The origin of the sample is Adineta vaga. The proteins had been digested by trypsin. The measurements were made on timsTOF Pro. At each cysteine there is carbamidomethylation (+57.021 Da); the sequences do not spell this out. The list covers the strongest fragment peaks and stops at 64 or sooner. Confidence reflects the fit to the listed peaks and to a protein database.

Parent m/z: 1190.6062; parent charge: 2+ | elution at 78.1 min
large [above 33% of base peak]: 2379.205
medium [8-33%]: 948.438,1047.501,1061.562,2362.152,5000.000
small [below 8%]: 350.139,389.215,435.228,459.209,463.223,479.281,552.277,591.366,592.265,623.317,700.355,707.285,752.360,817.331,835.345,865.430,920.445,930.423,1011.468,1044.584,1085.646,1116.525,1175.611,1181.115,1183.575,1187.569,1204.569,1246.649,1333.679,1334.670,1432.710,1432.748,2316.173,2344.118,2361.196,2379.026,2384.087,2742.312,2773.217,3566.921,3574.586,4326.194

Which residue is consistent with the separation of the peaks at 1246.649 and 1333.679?
A gap of 87.030 fits serine (S), residue mass 87.032.

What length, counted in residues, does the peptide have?
22 residues.

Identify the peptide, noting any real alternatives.
TM[Oxidation]TLEDQIVSANPVLEAYGNAK
P(correct): 90%

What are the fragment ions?
350.14 b3, 389.22 y4, 435.23 a4, 459.21 int TLED, 463.22 b4, 552.28 y5, 592.27 b5, 623.32 y6, 707.29 b6, 752.36 y7, 817.33 b7-H2O, 835.35 b7, 920.45 a8, 930.42 b8-H2O, 948.44 b8, 1047.50 b9, 1061.56 y10, 1116.53 b10-H2O, 1175.61 y11, 1187.57 b11-H2O, 1246.65 y12, 1333.68 y13, 1432.75 y14

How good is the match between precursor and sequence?
Theoretical m/z 1190.5887; mass error +14.7 ppm.

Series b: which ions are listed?
b3, b4, b5, b6, b7, b8 and b9.

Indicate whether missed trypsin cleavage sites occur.
Missed sites: 0.